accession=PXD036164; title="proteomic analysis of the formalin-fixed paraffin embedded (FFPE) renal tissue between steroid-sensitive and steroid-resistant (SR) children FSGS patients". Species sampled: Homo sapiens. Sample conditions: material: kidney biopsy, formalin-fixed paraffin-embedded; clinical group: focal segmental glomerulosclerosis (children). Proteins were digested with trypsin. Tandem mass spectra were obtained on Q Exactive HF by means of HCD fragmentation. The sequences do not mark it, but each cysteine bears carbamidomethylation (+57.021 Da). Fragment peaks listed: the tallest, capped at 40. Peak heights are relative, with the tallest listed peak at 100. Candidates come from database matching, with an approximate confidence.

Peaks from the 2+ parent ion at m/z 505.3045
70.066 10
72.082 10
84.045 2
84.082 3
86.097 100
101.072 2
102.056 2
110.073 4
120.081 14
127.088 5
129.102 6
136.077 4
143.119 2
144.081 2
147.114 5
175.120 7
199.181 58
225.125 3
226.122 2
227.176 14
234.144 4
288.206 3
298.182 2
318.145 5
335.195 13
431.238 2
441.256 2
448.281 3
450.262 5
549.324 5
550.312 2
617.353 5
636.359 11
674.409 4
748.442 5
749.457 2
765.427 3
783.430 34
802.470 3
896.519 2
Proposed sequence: LIFSTITSK
Conf.: secure, 99%
Next best: none in contention
Modifications: none
Error: +8.8 ppm
Source protein: 26S proteasome regulatory subunit 6B (PSMC4, P43686)
Taxon: Homo sapiens
Residues whose order the peaks leave open: none
Matched peaks:
| m/z | ion |
|---|---|
| 84.082 | imm K-NH3 |
| 86.097 | imm L/I |
| 120.081 | imm F |
| 129.102 | y1-H2O |
| 147.114 | y1 |
| 199.181 | a2 |
| 227.176 | b2 |
| 234.144 | y2 |
| 335.195 | y3 |
| 448.281 | y4 |
| 549.324 | y5 |
| 636.359 | y6 |
| 765.427 | y7-H2O |
| 783.430 | y7 |
| 896.519 | y8 |